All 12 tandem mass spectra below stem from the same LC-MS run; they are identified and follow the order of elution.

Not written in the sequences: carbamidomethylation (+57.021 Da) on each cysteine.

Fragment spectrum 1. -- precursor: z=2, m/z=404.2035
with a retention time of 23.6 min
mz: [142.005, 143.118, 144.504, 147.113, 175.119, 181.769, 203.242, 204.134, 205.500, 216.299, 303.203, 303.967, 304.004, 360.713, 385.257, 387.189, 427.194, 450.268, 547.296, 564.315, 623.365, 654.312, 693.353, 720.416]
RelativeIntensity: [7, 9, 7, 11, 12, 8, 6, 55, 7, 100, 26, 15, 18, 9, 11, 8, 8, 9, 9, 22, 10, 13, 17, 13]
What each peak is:
- 147.11: y1
- 204.13: y2
- 303.20: y3
- 450.27: y4
- 564.32: y5
- 693.35: y6
Candidates:
1) GGENFVGK (confident, 99%)

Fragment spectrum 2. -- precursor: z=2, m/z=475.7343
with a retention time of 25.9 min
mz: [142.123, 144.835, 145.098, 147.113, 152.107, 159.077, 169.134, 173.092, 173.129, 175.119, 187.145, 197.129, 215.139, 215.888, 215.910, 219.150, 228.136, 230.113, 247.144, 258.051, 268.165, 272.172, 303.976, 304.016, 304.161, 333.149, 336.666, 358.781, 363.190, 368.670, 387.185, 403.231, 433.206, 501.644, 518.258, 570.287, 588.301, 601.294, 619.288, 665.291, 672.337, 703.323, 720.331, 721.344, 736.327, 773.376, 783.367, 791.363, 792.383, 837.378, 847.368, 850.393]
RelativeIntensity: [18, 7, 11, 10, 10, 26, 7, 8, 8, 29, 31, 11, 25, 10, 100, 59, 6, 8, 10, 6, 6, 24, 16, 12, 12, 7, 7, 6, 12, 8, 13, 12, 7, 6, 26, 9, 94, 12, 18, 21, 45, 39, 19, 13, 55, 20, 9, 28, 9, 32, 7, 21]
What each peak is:
- 175.12: y1
- 187.15: a2
- 197.13: b2-H2O
- 215.14: b2
- 268.17: b3-H2O
- 304.16: y2
- 333.15: y5(2+)
- 368.67: y6(2+)
- 403.23: y3
- 433.21: b4
- 518.26: y4
- 601.29: y5-CH4SO
- 665.29: y5
- 672.34: y6-CH4SO
- 736.33: y6
- 773.38: y7-CH4SO
- 837.38: y7
Candidates:
1) LTAM[Oxidation]DVER (confident, 99%)
Likely interfering peptide: SAATWEER/2 at m/z 475.22, with b2 159.08, b3 230.11, y4 619.29, y5 720.33, y6 791.36

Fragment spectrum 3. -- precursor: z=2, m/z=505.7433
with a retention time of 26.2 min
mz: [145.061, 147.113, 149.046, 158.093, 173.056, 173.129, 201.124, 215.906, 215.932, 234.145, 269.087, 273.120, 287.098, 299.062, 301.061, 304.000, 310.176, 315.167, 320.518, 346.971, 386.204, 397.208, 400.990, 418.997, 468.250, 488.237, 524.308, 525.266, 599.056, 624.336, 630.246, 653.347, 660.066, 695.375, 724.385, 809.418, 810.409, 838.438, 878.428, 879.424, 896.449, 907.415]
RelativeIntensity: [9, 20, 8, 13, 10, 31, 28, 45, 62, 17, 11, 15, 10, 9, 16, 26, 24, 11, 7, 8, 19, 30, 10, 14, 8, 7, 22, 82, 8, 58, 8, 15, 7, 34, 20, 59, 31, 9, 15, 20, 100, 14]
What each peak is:
- 145.06: a2
- 147.11: y1
- 173.06: b2
- 269.09: b3-H2O
- 287.10: b3
- 310.18: y2
- 524.31: y4
- 653.35: y5
- 724.39: y6
- 838.44: y7
- 878.43: y8-NH3
Candidates:
1) DGNAETIYK (confident, 99%)

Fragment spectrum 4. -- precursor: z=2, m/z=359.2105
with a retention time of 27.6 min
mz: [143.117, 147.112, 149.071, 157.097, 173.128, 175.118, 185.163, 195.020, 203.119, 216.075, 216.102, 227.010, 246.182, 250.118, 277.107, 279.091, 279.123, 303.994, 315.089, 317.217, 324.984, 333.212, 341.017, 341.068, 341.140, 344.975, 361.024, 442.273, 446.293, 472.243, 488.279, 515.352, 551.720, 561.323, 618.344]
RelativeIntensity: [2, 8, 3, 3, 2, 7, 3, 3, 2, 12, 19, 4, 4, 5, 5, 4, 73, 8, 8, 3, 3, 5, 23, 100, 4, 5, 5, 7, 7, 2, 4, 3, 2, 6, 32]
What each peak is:
- 147.11: y1
- 157.10: b2
- 246.18: y2
- 333.21: y3
- 446.29: y4
- 472.24: b5
- 561.32: y5
- 618.34: y6
Candidates:
1) VGDLSVK (confident, 99%)

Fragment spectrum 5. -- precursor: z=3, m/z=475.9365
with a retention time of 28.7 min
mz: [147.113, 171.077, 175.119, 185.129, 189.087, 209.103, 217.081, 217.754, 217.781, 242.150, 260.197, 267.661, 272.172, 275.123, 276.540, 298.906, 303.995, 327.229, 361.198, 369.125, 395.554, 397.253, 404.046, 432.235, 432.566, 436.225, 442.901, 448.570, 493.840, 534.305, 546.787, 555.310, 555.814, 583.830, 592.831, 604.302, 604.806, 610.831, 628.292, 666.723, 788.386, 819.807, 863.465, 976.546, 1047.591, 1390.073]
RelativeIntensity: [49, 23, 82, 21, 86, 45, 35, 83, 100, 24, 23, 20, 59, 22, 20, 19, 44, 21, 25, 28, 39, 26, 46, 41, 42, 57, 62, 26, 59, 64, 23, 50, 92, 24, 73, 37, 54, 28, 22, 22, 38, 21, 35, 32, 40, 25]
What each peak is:
- 147.11: y1
- 242.15: b2
- 260.20: y2
- 267.66: y4(2+)
- 361.20: b3-H2O
- 395.55: y10(3+)
- 397.25: y3
- 432.24: y7(2+)
- 534.31: y4
- 583.83: y10-H2O(2+)
- 592.83: y10(2+)
- 863.47: y7
- 976.55: y8
- 1047.59: y9
Candidates:
1) IQHALESIHHLK (confident, 99%)

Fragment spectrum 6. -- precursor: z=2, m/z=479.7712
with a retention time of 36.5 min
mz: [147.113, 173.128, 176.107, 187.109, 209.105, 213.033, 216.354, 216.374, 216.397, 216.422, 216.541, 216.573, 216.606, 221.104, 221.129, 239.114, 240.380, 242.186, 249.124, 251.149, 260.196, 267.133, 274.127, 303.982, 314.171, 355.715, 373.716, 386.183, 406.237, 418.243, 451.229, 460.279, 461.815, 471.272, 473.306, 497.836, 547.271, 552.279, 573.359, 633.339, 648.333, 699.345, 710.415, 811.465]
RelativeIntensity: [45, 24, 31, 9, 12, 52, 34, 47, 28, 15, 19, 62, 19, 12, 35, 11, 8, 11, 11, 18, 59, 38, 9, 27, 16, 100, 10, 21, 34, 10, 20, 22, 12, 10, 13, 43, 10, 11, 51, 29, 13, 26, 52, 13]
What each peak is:
- 147.11: y1
- 221.10: internal-TH-H2O
- 221.13: a2
- 239.11: internal-TH
- 242.19: y2-H2O
- 249.12: b2
- 251.15: internal-HL
- 260.20: y2
- 314.17: internal-LAE
- 355.72: y6(2+)
- 386.18: b3
- 406.24: y7(2+)
- 451.23: internal-HLAE
- 460.28: y4
- 573.36: y5
- 699.35: b6
- 710.42: y6
- 811.47: y7
Candidates:
1) FTHLAELK (confident, 99%)

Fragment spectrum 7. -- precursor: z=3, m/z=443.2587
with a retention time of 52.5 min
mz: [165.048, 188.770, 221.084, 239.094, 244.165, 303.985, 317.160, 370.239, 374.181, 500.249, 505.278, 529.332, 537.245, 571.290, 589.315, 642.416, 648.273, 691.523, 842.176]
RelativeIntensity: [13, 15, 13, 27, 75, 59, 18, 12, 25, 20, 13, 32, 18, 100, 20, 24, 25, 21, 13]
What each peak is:
- 244.17: y2
- 370.24: y7(2+)
- 500.25: b4-H2O
- 529.33: y5
- 571.29: b5-H2O
- 642.42: y6
Candidates:
1) EYKPAPLATLPK (fairly confident, 90%)

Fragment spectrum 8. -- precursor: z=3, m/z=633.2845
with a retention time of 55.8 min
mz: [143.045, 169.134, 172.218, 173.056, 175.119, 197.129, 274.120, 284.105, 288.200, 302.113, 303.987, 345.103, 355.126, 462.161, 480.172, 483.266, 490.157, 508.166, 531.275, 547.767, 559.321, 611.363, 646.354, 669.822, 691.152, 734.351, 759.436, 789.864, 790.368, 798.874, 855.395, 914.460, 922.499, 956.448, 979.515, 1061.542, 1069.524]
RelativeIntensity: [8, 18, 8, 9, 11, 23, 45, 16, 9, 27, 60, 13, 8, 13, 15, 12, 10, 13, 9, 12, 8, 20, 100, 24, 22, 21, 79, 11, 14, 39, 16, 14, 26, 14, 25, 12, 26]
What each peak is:
- 175.12: y1
- 274.12: a2
- 284.11: b2-H2O
- 302.11: b2
- 483.27: y4
- 531.28: y9(2+)
- 611.36: y5
- 669.82: y12(2+)
- 734.35: y13(2+)
- 789.86: y14-H2O(2+)
- 790.37: y14-NH3(2+)
- 798.87: y14(2+)
- 914.46: y8
- 1061.54: y9
Candidates:
1) DWEEGGYFSTDKPNPR (confident, 99%)

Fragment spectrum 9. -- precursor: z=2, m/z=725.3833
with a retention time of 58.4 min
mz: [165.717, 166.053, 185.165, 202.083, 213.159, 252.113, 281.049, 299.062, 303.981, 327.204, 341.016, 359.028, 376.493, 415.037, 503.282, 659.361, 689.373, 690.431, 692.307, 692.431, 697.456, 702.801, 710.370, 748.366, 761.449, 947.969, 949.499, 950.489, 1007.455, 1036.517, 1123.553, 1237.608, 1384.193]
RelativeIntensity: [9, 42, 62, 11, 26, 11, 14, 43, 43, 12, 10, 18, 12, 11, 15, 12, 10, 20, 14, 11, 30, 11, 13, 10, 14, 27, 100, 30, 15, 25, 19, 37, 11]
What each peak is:
- 185.17: a2
- 202.08: internal-NS
- 213.16: b2
- 327.20: b3
- 503.28: y4
- 689.37: y6
- 949.50: y8
- 1036.52: y9
- 1123.55: y10
- 1237.61: y11
Candidates:
1) LVNSSPYSVLQDK (confident, 99%)

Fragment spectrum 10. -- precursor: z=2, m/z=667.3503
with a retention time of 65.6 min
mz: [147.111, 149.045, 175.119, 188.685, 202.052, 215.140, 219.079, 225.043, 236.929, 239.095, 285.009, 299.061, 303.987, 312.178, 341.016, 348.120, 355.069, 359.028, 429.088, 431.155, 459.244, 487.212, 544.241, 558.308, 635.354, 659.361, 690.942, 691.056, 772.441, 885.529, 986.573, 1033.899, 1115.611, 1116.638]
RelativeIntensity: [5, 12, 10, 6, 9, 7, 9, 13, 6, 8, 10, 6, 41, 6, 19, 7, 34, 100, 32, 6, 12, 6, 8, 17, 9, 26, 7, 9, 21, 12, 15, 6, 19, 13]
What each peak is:
- 175.12: y1
- 219.08: b2
- 312.18: y2
- 348.12: b3
- 431.16: b4-H2O
- 459.24: y3
- 544.24: b5-H2O
- 558.31: y4
- 659.36: y5
- 772.44: y6
- 885.53: y7
- 986.57: y8
- 1115.61: y9
Candidates:
1) AM[Oxidation]ETLITVFHR (confident, 99%)

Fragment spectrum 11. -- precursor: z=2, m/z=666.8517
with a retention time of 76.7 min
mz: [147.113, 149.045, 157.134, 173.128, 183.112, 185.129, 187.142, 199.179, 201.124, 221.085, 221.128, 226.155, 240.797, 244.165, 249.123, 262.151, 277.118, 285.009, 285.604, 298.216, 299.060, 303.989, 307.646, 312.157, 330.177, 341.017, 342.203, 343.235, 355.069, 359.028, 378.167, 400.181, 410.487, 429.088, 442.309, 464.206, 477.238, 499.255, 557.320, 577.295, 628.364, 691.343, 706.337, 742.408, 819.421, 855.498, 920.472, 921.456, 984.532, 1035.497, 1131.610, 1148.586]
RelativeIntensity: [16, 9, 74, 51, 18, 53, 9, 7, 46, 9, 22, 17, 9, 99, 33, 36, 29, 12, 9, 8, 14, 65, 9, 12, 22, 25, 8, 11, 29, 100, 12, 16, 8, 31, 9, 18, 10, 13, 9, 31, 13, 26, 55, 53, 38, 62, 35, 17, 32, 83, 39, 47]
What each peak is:
- 157.13: a2
- 185.13: b2
- 262.15: y2
- 298.22: b3
- 342.20: internal-LLD
- 464.21: y4
- 577.30: y5
- 706.34: y6
- 819.42: y7
- 920.47: y8
- 1035.50: y9
- 1148.59: y10
Candidates:
1) ALLDTLELSDSR (confident, 99%)

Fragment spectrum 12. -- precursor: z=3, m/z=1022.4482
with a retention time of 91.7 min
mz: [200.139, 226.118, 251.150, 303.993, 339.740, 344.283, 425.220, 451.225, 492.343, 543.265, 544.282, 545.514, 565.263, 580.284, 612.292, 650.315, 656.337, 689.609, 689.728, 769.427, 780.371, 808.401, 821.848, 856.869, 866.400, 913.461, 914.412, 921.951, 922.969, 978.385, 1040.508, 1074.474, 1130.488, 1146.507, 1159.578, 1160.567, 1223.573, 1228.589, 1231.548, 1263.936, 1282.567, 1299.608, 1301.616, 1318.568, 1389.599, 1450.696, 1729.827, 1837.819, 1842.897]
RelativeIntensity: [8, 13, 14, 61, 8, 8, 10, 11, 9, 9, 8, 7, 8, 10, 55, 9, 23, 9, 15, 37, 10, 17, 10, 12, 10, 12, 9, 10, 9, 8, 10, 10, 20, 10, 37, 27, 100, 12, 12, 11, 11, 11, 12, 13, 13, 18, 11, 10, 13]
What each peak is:
- 425.22: y3
- 565.26: b10(2+)
- 650.32: b12(2+)
- 914.41: b7
- 1130.49: y10
- 1228.59: b11
- 1231.55: y11
- 1282.57: b12-NH3
- 1299.61: b12
- 1318.57: y12
- 1389.60: y13
Candidates:
1) QQFHPFEGTGVAM[Oxidation]ETASTGDSLSDMFMK (fairly confident, 90%)

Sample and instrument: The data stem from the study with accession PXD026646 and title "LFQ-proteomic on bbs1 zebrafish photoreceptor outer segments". Sample organism: Danio rerio. Outer segments isolated from dissected retinae, sucrose gradient enrichment, iST kit digestion (trypsin), iRT spike-in; nanoLC C18 (M-Class) on Q Exactive HF-X, DDA top20 HCD, label-free quantification. The sample: material: photoreceptor outer segments (retina); genotype: bbs1 knockout; time: adult, 5 months; extract: sucrose gradient enriched outer segments. The protein sample was treated with trypsin for digestion. The fragmentation method was HCD.